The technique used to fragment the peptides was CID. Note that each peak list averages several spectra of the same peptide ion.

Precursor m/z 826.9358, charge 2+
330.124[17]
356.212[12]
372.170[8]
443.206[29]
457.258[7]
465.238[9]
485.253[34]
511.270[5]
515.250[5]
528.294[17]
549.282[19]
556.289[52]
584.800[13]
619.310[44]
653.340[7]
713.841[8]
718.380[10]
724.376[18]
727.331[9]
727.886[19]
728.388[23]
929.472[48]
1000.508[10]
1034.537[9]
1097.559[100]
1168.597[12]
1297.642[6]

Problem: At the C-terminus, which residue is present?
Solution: Arginine (R)

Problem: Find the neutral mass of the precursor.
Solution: Take the m/z, subtract 1.00728, multiply what remains by 2, and you get 1651.857 Da.

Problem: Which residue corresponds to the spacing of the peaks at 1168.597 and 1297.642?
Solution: The residue matching the gap of 129.045 is glutamate (E), residue mass 129.043.

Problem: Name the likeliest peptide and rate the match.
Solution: IIEEAPAPNVPAEFR
Match confidence: high

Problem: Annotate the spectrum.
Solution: {"330.124": "int. EEA", "356.212": "b3", "372.170": "int. IEE", "443.206": "int. IEEA", "457.258": "a4", "465.238": "y8++", "485.253": "b4", "528.294": "a5", "549.282": "y10++", "556.289": "b5", "584.800": "y11++", "619.310": "y5", "653.340": "b6", "713.841": "y13++", "718.380": "y6", "724.376": "b7", "929.472": "y8", "1000.508": "y9", "1034.537": "b10", "1097.559": "y10", "1168.597": "y11", "1297.642": "y12"}